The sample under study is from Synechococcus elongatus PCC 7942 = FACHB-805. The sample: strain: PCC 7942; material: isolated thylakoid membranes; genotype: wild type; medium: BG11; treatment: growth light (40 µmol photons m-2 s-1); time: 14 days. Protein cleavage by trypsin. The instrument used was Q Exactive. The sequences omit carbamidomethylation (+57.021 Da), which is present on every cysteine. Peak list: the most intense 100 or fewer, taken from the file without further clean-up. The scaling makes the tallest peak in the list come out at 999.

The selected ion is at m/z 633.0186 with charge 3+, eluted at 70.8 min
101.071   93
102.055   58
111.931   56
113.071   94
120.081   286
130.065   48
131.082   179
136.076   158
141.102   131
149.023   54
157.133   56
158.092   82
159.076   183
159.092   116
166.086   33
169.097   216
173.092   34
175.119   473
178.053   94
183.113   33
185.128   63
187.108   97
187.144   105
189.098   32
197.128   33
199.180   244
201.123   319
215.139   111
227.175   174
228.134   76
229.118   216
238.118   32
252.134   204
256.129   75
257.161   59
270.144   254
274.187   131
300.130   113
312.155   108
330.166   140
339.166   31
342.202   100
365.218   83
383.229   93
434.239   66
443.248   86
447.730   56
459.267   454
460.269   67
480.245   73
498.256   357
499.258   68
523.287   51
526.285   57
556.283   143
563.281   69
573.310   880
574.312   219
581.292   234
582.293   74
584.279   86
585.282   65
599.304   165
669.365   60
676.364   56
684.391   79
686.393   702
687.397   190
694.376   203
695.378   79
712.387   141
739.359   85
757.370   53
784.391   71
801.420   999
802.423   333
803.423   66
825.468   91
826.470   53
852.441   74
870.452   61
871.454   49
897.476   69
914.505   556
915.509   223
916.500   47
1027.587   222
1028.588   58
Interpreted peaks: immonium Q = 101.071, a2 = 131.082, internal PA-CO = 141.102, y1-NH3 = 158.092, b2 = 159.076, internal PA = 169.097, internal AT = 173.092, y1 = 175.119, internal TL-CO = 187.144, internal TL-H2O = 197.128, internal LL-CO = 199.180, internal LD-CO = 201.123, internal TL = 215.139, internal LL = 227.175, a3 = 228.134, internal LD = 229.118, b3-H2O = 238.118, internal PAT-H2O = 252.134, b3 = 256.129, y2-NH3 = 257.161, internal PAT = 270.144, y2 = 274.187, internal NGQ = 300.130, internal TLD-H2O = 312.155, internal TLD = 330.166, internal LLD = 342.202, internal PATL = 383.229, internal LDTL = 443.248, y4 = 459.267, y4 13C = 460.269, internal PATLD = 498.256, internal PATLD 13C = 499.258, b6-H2O = 523.287, y5-NH3 = 556.283, y5 = 573.310, y5 13C = 574.312, internal PATLDT = 599.304, y6-NH3 = 669.365, y6 = 686.393, y6 13C = 687.397, b8-H2O = 739.359, b8 = 757.370, y7-NH3 = 784.391, y7 = 801.420, y7 13C = 802.423, y7 13C2 = 803.423, b9-H2O = 852.441, b9 = 870.452, b9 13C = 871.454, y8-NH3 = 897.476, y8 = 914.505, y8 13C = 915.509, y9 = 1027.587, y9 13C = 1028.588
Assignment: ASPATLDTLLLDINGQVR, probability 99%
Elemental formula: C82H141N23O28
Calculated monoisotopic mass: 1896.0316 Da
Precursor error: +1.2 ppm
Matched intensity: 78%
Bonds covered: 11 of 17
Precursor neutral mass: 1896.034 Da
Peptide ends: one end was not made by the enzyme
Order not fixed by the main ion series: A1-S2, A4-T8, G15-Q16